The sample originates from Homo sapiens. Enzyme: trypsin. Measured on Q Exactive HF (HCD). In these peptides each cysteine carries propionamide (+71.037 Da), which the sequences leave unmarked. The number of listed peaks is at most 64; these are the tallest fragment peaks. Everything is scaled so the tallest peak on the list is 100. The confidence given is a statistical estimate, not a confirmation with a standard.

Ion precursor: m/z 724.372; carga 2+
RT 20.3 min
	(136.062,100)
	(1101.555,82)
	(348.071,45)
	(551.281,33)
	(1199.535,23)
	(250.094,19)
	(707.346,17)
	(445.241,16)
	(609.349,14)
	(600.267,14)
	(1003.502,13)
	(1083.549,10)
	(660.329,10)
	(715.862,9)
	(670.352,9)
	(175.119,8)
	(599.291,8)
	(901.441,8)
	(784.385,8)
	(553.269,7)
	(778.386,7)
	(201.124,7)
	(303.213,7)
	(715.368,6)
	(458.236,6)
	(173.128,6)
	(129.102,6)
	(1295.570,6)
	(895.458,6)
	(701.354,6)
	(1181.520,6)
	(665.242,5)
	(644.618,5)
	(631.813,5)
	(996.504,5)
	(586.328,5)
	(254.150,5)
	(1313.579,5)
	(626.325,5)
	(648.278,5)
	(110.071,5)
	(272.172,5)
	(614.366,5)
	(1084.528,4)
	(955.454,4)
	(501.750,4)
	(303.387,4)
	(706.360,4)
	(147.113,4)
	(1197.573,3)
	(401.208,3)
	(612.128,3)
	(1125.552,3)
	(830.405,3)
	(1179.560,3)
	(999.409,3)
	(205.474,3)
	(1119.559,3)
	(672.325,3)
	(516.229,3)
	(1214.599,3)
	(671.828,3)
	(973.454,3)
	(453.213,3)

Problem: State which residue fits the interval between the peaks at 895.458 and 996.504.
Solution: A difference of 101.046 is observed; it matches threonine (T), residue mass 101.048.

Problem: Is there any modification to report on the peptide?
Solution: No modifications to list.

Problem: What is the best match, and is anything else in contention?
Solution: KGHETPQPQPNSK
Confidence in the match: 0.99
Lower-ranked matches: -

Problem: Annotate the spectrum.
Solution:
imm(H)	110.07
y1-H2O	129.10
y1	147.11
y4	445.24
b5	553.27
b11-NH3++	599.29
y11++	631.81
y12++	660.33
y6	670.35
p-H2O++	715.37
p-NH3++	715.86
b7	778.39
y8	895.46
y9	996.50
b9	1003.50
y10	1125.55
b11-NH3	1197.57
b11	1214.60